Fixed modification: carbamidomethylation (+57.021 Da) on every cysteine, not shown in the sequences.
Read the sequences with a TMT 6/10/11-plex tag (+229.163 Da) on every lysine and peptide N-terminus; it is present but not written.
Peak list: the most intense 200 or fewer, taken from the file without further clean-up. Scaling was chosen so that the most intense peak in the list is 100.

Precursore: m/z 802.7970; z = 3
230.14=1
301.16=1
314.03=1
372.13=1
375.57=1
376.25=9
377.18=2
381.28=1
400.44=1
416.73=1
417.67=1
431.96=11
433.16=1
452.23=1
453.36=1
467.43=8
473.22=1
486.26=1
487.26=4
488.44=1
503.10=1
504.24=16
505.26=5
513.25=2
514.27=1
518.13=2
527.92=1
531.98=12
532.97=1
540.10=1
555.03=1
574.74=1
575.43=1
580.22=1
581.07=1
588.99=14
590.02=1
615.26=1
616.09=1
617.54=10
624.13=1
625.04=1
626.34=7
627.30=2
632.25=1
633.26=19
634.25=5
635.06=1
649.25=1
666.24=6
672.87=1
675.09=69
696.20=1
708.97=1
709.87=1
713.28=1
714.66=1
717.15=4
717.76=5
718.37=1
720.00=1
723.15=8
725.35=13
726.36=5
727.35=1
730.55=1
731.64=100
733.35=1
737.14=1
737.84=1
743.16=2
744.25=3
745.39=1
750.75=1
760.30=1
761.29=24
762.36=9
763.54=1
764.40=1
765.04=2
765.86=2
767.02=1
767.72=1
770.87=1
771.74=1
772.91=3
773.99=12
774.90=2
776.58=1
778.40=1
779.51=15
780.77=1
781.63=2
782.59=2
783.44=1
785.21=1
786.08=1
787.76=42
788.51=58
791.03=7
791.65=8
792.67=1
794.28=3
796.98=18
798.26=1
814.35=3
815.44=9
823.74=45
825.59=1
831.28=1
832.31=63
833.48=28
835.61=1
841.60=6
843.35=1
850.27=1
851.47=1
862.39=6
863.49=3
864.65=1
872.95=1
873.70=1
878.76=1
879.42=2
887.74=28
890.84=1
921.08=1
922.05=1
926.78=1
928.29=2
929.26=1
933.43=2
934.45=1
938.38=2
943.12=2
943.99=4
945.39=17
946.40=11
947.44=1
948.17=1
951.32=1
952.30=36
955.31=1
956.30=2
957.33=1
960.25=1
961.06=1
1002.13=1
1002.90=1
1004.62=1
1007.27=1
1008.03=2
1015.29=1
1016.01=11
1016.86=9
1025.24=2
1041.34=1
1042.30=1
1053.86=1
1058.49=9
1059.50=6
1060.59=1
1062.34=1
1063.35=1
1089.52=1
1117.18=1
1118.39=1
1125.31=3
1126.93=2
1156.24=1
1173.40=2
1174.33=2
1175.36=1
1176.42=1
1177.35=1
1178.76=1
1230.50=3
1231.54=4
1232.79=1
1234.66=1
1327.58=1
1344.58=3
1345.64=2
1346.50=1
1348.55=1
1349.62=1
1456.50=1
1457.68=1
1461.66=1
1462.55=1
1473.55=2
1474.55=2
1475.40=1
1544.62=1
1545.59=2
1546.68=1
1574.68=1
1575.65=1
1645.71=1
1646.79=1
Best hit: AVILVHAENGDLIAQEQK
Certainty: very high, 99%
PTMs: only the fixed ones; Chemical formula: C101[13C]8H182N26[15N]2O32; Monoisotopic mass: 2405.3684 Da; Error: +0.3 ppm; Share of listed intensity explained: 72%; Bond coverage: 15 of 17; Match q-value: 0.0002; Source protein: Dihydropyrimidinase-related protein 1 (Crmp1, P97427); Taxon: Mus musculus; Observed mass: 2405.369 Da; Peptide ends: one end was not made by the enzyme
Interpreted peaks: 731.64 (b12++), 675.09 (b11++), 832.31 (y5), 823.74 (b14++), 787.76 (b13++), 952.30 (b16++), 833.48 (y5 M+1), 887.74 (b15++), 761.29 (y4), 633.26 (y3), 796.98 (parent-H2O+++), 945.39 (y6), 504.24 (y2), 588.99 (b9++), 725.35 (b5), 531.98 (b8++), 1016.01 (b17++), 431.96 (b6++), 946.40 (y6 M+1), 617.54 (b10++), 1058.49 (y7), 376.25 (y1), 762.36 (y4 M+1), 467.43 (b7++), 626.34 (b4), 841.60 (y13++), 862.39 (b6), 1059.50 (y7 M+1), 505.26 (y2 M+1), 726.36 (b5 M+1), 634.25 (y3 M+1), 487.26 (y2-NH3), 1344.58 (y10), 1230.50 (y9), 744.25 (y4-NH3), 772.91 (y12++), 863.49 (b6 M+1), 1345.64 (y10 M+1), 513.25 (b3), 377.18 (y1 M+1), 1473.55 (y11), 1474.55 (y11 M+1), 627.30 (b4 M+1), 488.44 (y2-NH3 M+1), 745.39 (y4-NH3 M+1), 514.27 (b3 M+1)

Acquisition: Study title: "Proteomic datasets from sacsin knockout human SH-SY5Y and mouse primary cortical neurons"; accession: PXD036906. In terms of species, the sample is from Mus musculus. The protease here was trypsin. Fragmentation mode: CID. Fragment tolerance: 0.5 m/z.